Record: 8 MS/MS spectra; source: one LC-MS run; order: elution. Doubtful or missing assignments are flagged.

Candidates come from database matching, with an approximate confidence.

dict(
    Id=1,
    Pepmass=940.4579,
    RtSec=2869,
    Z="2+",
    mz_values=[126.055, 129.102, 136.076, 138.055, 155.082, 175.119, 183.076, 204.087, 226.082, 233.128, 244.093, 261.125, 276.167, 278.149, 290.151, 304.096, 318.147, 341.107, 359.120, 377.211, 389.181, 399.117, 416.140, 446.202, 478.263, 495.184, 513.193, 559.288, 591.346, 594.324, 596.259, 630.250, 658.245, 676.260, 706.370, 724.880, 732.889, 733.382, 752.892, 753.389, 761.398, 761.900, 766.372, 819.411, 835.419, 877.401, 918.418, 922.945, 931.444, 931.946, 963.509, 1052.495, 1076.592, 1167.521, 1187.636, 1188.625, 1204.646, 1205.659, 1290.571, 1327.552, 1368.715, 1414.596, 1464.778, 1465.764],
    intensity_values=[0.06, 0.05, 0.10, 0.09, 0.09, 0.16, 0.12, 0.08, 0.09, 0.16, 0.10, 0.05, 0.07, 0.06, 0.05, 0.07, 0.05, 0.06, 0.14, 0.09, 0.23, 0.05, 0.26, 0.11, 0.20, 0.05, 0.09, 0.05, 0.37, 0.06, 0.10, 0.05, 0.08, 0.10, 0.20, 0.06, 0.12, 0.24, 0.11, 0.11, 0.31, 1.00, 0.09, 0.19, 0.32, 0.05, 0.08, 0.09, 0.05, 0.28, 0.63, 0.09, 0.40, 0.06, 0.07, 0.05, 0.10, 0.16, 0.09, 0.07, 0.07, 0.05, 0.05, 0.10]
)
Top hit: [Formyl]-SQDGPYQIKEDITTTR
Probability: 90%
Residues the ladder does not order: S1-Q2
Matched peaks:
963.51 y8
1076.59 y9
591.35 y5
835.42 y7
761.40 y13++
931.95 precursor-NH3++
416.14 b4
389.18 internal PYQ
478.26 y4
706.37 y6
233.13 internal PY-CO
175.12 y1
359.12 b3
732.89 y12++
446.20 internal GPYQ
753.39 y13-NH3++ isotope
752.89 y13-NH3++
676.26 b6
244.09 b2
136.08 immonium Y
1204.65 y10
226.08 b2-H2O
155.08 internal GP
513.19 b5
377.21 y3
658.25 b6-H2O
276.17 y2
1187.64 y10-NH3
341.11 b3-H2O
594.32 y10-NH3++
261.13 internal PY
931.44 precursor-H2O++
318.15 internal GPY
399.12 b4-NH3
495.18 b5-H2O
1464.78 y12

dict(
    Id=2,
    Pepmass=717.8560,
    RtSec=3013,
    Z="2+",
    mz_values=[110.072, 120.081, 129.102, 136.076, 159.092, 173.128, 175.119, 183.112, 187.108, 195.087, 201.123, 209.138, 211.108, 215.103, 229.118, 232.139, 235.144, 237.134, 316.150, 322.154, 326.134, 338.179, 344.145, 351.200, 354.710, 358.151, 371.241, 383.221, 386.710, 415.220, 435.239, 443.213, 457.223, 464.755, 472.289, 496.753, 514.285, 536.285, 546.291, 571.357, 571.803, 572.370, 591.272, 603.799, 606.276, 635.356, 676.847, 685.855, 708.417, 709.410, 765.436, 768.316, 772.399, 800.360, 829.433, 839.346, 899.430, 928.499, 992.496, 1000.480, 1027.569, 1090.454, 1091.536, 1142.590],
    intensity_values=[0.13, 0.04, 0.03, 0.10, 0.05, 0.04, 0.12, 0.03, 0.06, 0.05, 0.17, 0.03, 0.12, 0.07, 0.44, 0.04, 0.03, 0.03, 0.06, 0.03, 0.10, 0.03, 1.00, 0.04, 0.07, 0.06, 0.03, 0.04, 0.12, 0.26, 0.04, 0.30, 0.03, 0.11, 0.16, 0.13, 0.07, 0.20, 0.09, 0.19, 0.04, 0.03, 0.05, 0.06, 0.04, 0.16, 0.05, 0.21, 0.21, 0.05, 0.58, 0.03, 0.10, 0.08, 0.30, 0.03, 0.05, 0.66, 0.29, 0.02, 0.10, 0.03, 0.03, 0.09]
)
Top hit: [Formyl]-TVDVYGHVTLM[Oxidation]R
Probability: 85%
Residues the ladder does not order: T1-V2
Matched peaks:
344.15 b3
928.50 y8-CH4SO
765.44 y7-CH4SO
229.12 b2
443.21 b4
829.43 y7
992.50 y8
415.22 y7++
685.86 precursor-CH4SO++
708.42 y6-CH4SO
536.29 y4
571.36 y5-CH4SO
201.12 a2
472.29 y4-CH4SO
635.36 y5
496.75 y8++
110.07 immonium H
211.11 b2-H2O
175.12 y1
386.71 y6++
464.76 y8-CH4SO++
136.08 immonium Y
1027.57 y9-CH4SO
326.13 b3-H2O
546.29 y9++
1142.59 y10-CH4SO
800.36 b7
215.10 internal VD
514.29 y9-CH4SO++
354.71 y6-CH4SO++
603.80 y10++
358.15 internal YGH
316.15 a3
187.11 internal VD-CO
195.09 internal GH
899.43 b8
383.22 y7-CH4SO++
606.28 b5
435.24 y3
571.80 y10-CH4SO++
237.13 internal HV
371.24 y3-CH4SO
457.22 internal VYGH
338.18 internal HVT
322.15 y2
209.14 internal HV-CO
1000.48 b9

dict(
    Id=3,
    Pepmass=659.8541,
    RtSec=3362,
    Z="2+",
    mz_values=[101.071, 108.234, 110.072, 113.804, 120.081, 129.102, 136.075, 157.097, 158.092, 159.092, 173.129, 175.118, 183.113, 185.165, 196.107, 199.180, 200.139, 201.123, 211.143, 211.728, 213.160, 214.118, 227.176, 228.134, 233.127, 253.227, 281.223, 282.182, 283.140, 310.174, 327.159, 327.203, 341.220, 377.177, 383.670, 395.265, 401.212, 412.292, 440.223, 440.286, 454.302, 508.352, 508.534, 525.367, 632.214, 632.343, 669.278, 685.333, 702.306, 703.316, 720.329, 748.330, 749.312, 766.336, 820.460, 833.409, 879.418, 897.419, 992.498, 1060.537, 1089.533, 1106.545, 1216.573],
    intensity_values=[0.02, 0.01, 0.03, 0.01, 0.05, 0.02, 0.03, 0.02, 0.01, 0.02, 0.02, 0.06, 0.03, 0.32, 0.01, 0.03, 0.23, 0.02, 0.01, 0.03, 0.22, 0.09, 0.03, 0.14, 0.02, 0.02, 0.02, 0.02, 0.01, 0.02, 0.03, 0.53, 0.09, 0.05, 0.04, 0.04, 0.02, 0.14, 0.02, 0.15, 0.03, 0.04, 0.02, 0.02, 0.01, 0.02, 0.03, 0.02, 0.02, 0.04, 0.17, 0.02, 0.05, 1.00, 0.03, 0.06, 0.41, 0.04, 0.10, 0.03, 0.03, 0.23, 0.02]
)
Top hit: LVNILPYESS[Formyl]R
Probability: 45%
Alternatives: LVNILPYES[Formyl]SR - 45%
Matched peaks for the first candidate:
766.34 y6
327.20 b3
879.42 y7
185.17 a2
200.14 internal NI-CO
1106.55 y9
213.16 b2
440.29 b4
228.13 internal NI
412.29 a4
992.50 y8
341.22 internal NIL
214.12 internal VN
175.12 y1
749.31 y6-NH3
377.18 y3
383.67 y6++
136.08 immonium Y
199.18 internal IL-CO
227.18 internal IL
669.28 y5
310.17 b3-NH3
748.33 y6-H2O
158.09 y1-NH3
211.14 internal LP

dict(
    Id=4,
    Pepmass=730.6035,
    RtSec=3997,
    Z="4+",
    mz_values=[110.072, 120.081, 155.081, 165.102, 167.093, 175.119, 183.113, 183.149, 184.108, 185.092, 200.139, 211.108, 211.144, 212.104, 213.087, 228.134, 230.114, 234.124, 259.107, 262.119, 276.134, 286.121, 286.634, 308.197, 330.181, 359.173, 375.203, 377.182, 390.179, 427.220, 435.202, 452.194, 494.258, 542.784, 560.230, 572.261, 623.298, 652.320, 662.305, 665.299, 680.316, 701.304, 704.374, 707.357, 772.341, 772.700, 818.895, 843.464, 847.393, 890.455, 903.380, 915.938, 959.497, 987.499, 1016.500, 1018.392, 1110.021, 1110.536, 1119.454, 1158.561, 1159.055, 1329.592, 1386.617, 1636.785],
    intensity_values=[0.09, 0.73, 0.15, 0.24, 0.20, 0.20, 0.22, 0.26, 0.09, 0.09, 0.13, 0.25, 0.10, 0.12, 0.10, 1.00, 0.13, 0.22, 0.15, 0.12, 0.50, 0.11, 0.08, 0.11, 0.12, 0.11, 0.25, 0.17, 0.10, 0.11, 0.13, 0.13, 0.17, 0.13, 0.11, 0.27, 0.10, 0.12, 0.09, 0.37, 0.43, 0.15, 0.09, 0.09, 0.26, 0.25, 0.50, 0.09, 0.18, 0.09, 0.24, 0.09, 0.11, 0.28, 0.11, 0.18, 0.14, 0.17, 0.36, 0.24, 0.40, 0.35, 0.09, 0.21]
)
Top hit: INFQTPGMLSH[Carbamidomethyl]PPIPITDMAEHMER
Probability: 70%
Matched peaks:
228.13 b2
120.08 immonium F
818.90 y14++
276.13 internal FQ
680.32 internal PGMLSH[Carbamidomethyl]
665.30 y11++
1119.45 y9
1329.59 y11
572.26 y4
183.15 internal PI-CO
772.34 y6
375.20 b3
211.11 b2-NH3
772.70 y20+++
903.38 y7
234.12 internal NF-CO
1636.79 y14
175.12 y1
377.18 internal FQT
155.08 internal PG
701.30 y5
1110.02 y19++
230.11 internal QT
200.14 a2
452.19 y7++
435.20 y3
262.12 internal NF
212.10 internal QT-H2O
308.20 internal PPI
359.17 internal FQT-H2O
560.23 y9++
427.22 internal PITD
286.12 internal PGM
211.14 internal PI
390.18 internal NFQ
915.94 y15++
110.07 immonium H
286.63 y4++

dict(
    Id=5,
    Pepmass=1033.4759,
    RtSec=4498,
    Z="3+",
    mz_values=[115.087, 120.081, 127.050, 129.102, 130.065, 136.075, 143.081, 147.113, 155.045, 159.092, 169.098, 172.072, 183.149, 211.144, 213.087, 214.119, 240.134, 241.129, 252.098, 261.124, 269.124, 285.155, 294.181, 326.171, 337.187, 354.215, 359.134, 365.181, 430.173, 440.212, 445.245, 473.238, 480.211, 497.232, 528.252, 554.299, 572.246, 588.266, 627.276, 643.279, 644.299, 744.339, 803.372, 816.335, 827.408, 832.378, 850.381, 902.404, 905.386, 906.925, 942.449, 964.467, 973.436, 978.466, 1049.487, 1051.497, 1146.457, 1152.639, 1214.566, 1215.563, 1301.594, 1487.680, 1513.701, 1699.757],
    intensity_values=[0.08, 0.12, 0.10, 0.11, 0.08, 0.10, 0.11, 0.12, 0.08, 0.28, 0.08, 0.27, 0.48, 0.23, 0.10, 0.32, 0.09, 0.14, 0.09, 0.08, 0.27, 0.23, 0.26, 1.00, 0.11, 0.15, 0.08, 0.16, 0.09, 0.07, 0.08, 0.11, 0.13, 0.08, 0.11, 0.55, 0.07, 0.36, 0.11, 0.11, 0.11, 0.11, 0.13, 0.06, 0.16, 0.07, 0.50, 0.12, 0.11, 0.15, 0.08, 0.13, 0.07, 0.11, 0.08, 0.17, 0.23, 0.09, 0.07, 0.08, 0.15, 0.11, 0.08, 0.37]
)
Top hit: SSLC[Carbamidomethyl]VKNVGTGPQAAMGC[Carbamidomethyl]RC[Carbamidomethyl]TSRPSTGMK
Probability: 10%
Alternatives: LNGN[Deamidated]STPEKTDGSSSTTSPPSYDSVTKPDK - 10%; LNGNSTPEKTDGSSSTTSPPSYDSVTKPDK at M+1 - 5%
Matched peaks for the first candidate:
850.38 y15++
1699.76 y15
147.11 y1
473.24 b9++
129.10 y1-H2O
430.17 b4-H2O
261.12 y2-NH3

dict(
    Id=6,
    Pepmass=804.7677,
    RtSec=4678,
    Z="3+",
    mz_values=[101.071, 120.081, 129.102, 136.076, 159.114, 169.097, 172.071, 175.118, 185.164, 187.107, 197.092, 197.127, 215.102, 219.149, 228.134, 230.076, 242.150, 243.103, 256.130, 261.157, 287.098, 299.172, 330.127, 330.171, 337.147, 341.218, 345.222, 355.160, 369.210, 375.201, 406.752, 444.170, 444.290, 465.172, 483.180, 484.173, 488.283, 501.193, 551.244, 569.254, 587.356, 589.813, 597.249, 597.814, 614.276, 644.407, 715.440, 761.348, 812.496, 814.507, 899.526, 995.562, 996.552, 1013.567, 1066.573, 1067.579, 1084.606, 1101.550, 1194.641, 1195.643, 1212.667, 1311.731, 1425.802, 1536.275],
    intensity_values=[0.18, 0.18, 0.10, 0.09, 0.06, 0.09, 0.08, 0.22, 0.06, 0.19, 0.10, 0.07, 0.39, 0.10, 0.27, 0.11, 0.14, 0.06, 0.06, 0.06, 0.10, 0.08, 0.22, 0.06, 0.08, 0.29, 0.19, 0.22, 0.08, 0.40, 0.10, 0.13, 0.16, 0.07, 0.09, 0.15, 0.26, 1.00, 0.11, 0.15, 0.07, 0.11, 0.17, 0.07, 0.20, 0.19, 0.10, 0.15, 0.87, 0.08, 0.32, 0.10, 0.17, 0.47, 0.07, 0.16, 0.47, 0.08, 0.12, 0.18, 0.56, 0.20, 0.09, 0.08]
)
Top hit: [Formyl]-SVDNGIFVQLVQANSPASLVGLR
Probability: 85%
Organism: Rattus norvegicus
Residues the ladder does not order: S1-V2, V8-L10, S18-L19, G21-L22
Matched peaks:
501.19 b5
812.50 y8
1212.67 y12
1013.57 y10
1084.61 y11
375.20 internal FVQ
215.10 b2
899.53 y9
341.22 internal VQL
228.13 internal VQ
488.28 internal IFVQ
175.12 y1
330.13 b3
1311.73 y13
614.28 b6
644.41 y6
187.11 a2
345.22 y3
101.07 immonium Q
1195.64 y12-NH3
120.08 immonium F
597.25 b6-NH3
996.55 y10-NH3
444.29 y4
1067.58 y11-NH3
761.35 b7
242.15 internal QL
444.17 b4
1194.64 y12-H2O
230.08 internal DN
995.56 y10-H2O
406.75 y8++
197.09 b2-H2O
715.44 y7
287.10 internal DNG
483.18 b5-H2O
169.10 internal PA
1101.55 b10
299.17 internal VQA
172.07 internal NG
369.21 internal PASL
261.16 internal IF
256.13 internal SPA

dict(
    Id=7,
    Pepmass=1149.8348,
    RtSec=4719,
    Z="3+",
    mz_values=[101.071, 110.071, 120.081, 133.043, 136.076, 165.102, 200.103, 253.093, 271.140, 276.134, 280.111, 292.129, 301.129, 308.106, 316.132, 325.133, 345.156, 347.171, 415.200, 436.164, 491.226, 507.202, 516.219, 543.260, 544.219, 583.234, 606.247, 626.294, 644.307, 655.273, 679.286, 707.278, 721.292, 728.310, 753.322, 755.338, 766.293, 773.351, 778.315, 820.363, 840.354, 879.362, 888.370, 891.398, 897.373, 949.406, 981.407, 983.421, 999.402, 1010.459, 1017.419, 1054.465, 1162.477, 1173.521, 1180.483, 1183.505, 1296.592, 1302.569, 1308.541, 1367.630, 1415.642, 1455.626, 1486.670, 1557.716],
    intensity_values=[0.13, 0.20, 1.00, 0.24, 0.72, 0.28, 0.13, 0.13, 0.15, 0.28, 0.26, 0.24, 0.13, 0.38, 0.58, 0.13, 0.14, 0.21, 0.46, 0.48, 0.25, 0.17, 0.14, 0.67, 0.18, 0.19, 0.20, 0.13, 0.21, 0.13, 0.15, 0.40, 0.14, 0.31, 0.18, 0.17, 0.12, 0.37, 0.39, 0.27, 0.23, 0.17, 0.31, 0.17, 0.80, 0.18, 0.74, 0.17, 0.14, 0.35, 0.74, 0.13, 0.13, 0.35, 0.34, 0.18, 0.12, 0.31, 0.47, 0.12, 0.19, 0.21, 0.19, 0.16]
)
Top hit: PAM[Oxidation]VQTEDEYQFC[Carbamidomethyl]FQAALEYLGSFDHYAT
Probability: 90%
Alternatives: P[Oxidation]AMVQTEDEYQFC[Carbamidomethyl]FQAALEYLGSFDHYAT - 10%
Residues the ladder does not order: P1-M3, C13-Q15, H26-T29
Matched peaks for the first candidate:
120.08 immonium F
897.37 y8
1017.42 b9
136.08 immonium Y
543.26 b5
316.13 b3
436.16 internal QFC[Carbamidomethyl]
1308.54 b11
415.20 b4
308.11 internal FC[Carbamidomethyl]
773.35 b7
1173.52 y10
1010.46 y9
1180.48 b10
1302.57 y11
888.37 b8
276.13 internal QF
280.11 internal FC[Carbamidomethyl]-CO
491.23 y4
292.13 internal YQ
133.04 immonium C(cam)
840.35 y7
347.17 internal FQA
644.31 b6
1455.63 b12
606.25 y5
110.07 immonium H
583.23 internal QFC[Carbamidomethyl]F
1415.64 y12
1486.67 y13
753.32 y6
755.34 b7-H2O
879.36 y8-H2O
507.20 internal C[Carbamidomethyl]FQA
1557.72 y14
271.14 internal QAA
999.40 b9-H2O
101.07 immonium Q
200.10 internal QA
253.09 internal DH
1162.48 b10-H2O
301.13 internal HY
626.29 b6-H2O

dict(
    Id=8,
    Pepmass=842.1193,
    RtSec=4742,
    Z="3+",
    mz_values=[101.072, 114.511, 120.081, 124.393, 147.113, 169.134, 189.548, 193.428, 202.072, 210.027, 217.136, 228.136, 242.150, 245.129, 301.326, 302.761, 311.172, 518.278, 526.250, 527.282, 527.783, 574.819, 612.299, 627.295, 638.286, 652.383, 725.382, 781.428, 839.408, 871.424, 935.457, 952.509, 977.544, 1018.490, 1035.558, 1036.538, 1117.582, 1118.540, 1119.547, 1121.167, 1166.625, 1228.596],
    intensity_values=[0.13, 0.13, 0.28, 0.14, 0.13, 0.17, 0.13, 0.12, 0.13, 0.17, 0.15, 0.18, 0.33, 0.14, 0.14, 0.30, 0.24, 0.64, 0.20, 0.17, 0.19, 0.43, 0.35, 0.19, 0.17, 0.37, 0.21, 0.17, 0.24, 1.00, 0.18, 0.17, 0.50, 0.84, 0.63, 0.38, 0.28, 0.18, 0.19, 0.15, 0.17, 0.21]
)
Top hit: none found

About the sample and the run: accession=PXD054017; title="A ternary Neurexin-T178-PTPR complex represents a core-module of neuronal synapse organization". Species in the dataset: Mus musculus and Rattus norvegicus. Proteolytic enzyme: trypsin.